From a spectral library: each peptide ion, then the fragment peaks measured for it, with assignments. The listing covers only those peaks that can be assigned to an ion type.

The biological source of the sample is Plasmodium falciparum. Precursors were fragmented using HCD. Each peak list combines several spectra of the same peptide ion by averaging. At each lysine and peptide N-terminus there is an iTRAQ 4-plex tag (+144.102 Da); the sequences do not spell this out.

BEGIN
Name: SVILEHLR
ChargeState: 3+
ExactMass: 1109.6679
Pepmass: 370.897
# ProductMz	rel. int.	assignment
102.055	190	immonium E
110.072	786	immonium H
145.109	208	intact tag
158.093	98	y1-NH3
175.120	606	y1
204.147	94	a1
213.136	185	y3++
223.157	151	int HL-CO
232.143	623	b1
249.100	265	int EH-H2O
251.152	170	int HL
267.111	181	int EH
268.652	32	y4-H2O++
271.178	101	y2-NH3
288.205	397	y2
303.217	238	a2
313.202	77	b2-H2O
331.212	1000	b2
362.185	64	int LEH-H2O
380.195	113	int LEH
408.238	93	y3-NH3
416.302	160	a3
425.265	334	y3
444.297	370	b3
536.298	92	y4-H2O
554.308	189	y4
667.393	87	y5
END
Conf.: 99%

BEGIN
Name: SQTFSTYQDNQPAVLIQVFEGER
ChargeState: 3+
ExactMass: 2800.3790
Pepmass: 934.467
# ProductMz	rel. int.	assignment
101.071	194	immonium Q
136.076	958	immonium Y
141.103	245	int PA-CO
145.109	243	intact tag
169.098	630	int PA
175.119	403	y1
228.135	129	int QV
230.078	156	int DN
232.142	93	b1
242.151	126	int IQ
243.109	96	int NQ
244.094	183	int QD
268.166	516	int PAV
292.130	194	int YQ
355.235	100	int LIQ
358.137	167	int QDN
360.201	210	b2
361.184	546	y3
381.251	254	int PAVL
443.239	406	b3-H2O
461.249	348	b3
490.227	207	y4
580.323	211	a4
590.308	349	b4-H2O
608.319	659	b4
637.296	551	y5
677.340	416	b5-H2O
695.351	369	b5
736.365	438	y6
778.388	714	b6-H2O
796.399	301	b6
846.413	101	y7-H2O
847.399	169	y7-NH3
864.423	730	y7
941.452	290	b7-H2O
959.463	183	b7
977.508	762	y8
1087.520	190	b8
1090.593	745	y9
1189.661	284	y10
1202.547	182	b9
1260.699	167	y11
1316.591	100	b10
1357.751	1000	y12
1444.650	128	b11
END
Conf.: 99%

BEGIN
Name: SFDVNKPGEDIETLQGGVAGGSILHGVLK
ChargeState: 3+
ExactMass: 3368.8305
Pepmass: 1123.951
# ProductMz	rel. int.	assignment
110.071	121	immonium H
145.108	183	intact tag
232.141	100	b1
291.215	480	y1
294.156	60	int HGV
349.228	139	y5++
399.152	108	int PGED
404.300	384	y2
490.278	120	b6++
494.238	676	b3
503.369	89	y3
560.390	771	y4
562.851	95	y10++
593.306	213	b4
598.369	159	y11++
631.836	137	b9++
689.350	1000	b10++
697.450	662	y5
704.925	77	y14++
705.424	94	y14++ isotope
707.349	196	b5
745.891	302	b11++
760.446	105	y15-NH3++
810.413	661	b12++
810.534	298	y6
851.932	707	b13-H2O++
860.936	573	b13++
908.473	214	b14-H2O++
917.484	177	b14++
923.616	79	y7
951.553	135	a6
972.503	70	b15-H2O++
979.548	754	b6
981.507	233	b15++
1010.020	127	b16++
1010.650	76	y8
1038.530	264	b17++
1067.670	134	y9
1088.067	86	b18++
1088.565	147	b18++ isotope
1118.282	116	parent-NH3+++
1195.732	432	y11
1196.155	77	y23++
1294.802	69	y12
1351.823	85	y13
1377.696	117	b10
1408.845	328	y14
END
Conf.: 99%